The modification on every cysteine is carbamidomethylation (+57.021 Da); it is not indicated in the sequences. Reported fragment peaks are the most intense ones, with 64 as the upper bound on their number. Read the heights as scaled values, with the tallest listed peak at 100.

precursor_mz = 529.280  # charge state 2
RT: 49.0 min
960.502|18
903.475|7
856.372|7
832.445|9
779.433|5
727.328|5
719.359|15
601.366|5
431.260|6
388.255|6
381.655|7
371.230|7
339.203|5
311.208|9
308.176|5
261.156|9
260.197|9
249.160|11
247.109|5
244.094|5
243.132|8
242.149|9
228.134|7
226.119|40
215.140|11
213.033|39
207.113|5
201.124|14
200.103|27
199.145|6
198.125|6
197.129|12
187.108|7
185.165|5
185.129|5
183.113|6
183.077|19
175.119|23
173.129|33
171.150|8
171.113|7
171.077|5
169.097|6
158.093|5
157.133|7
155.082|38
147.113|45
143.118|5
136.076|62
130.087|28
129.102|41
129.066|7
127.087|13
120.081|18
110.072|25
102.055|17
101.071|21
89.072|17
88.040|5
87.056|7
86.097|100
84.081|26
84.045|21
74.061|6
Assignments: 147.113 y1, 260.197 y2, 388.255 y3, 719.359 y6, 832.445 y7, 903.475 y8, 960.502 y9, 155.082 b2, 226.119 b3, 339.203 b4, 129.102 y1-18, 130.087 y1-17, 371.230 y3-17, 127.087 a2, 198.125 a3, 311.208 a4, 242.149 internal-GAL, 84.045 imm E-18, 84.081 imm K-17, 86.097 imm L/I, 88.040 imm D, 101.071 imm Q, 102.055 imm E
Ranked matches:
1. PGALSEDQLK	secure
Theoretical neutral mass: 1056.5451 Da | Share of listed intensity explained: 51% | Protein match: Small COPII coat GTPase SAR1 (sar-1, Q23445) | Protein positions: 135-144 | Observed mass: 1056.545 Da | Residues the ladder does not order: S5-D7

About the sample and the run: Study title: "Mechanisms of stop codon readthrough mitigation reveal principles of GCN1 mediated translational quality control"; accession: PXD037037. The study's record names Caenorhabditis elegans and Homo sapiens. Proteins were cut into peptides with trypsin. Spectra from Q Exactive HF, fragmentation method HCD.